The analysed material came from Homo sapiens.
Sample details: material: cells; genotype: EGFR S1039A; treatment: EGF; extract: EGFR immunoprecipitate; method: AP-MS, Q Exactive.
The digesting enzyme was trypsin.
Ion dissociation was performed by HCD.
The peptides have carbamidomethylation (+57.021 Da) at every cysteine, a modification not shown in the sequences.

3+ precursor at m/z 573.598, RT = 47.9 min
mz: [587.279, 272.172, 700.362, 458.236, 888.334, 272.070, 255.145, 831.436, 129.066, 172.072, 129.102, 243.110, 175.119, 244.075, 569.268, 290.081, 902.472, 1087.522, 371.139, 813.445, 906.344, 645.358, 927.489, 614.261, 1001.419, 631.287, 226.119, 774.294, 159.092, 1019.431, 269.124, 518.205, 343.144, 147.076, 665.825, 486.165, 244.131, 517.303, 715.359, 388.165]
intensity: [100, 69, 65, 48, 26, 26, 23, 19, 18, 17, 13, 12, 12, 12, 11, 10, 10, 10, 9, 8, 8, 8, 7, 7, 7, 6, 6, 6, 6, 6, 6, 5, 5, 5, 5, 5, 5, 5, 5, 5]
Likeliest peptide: ECVDKCNLLEGEPR
Probability: 99%
Mods: only the fixed ones; Molecular formula: C69H115N21O26S2; Explained intensity: 78%; Bonds covered: 10 of 13; Taxon: Homo sapiens; Order not shown by the fragments: E1-C2, D4-K5, G11-E12
Peak assignments: 587.279: y5 | 272.172: y2 | 700.362: y6 | 458.236: y4 | 888.334: b7-H2O | 272.070: b2-H2O | 255.145: y2-NH3 | 175.119: y1 | 569.268: y5-H2O | 290.081: b2 | 1087.522: y9 | 371.139: b3-H2O | 813.445: y7 | 906.344: b7 | 927.489: y8 | 614.261: b5-H2O | 1001.419: b8-H2O | 631.287: b10++ | 774.294: b6-H2O | 1019.431: b8 | 518.205: int DKCN | 665.825: y11++ | 486.165: b4-H2O | 244.131: int DK | 715.359: y12++ | 388.165: int CNL